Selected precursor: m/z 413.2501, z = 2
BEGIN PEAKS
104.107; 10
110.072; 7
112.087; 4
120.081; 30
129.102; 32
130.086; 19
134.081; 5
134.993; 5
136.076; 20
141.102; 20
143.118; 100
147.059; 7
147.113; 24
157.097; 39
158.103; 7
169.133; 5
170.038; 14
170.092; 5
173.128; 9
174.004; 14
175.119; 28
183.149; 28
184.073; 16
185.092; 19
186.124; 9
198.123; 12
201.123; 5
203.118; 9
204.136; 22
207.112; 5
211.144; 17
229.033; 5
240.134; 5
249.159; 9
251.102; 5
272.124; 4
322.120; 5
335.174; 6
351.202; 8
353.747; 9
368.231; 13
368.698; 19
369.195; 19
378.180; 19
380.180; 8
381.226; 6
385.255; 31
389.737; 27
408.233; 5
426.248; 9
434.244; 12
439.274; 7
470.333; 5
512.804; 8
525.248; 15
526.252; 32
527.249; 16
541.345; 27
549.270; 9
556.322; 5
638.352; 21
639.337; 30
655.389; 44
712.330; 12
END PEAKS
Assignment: (+57.02)-INGVPLR (probable)
Modified residues: carbamidomethylation on the N-terminus
Theoretical neutral mass: 824.4868 Da
Mass error: -1.4 ppm
Observed mass: 824.486 Da
Marked peaks: imm. R-NH3 at 112.09; a1 at 143.12; y1 at 175.12; y3-NH3 at 368.23; y3 at 385.26; y5 at 541.35; y6-NH3 at 638.35; y6 at 655.39

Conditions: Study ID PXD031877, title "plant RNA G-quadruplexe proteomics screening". Species sampled: Arabidopsis thaliana. Conditions of this sample: material: 7-day-old seedling lysate. Digest: trypsin. Analysis was carried out on Q Exactive HF-X.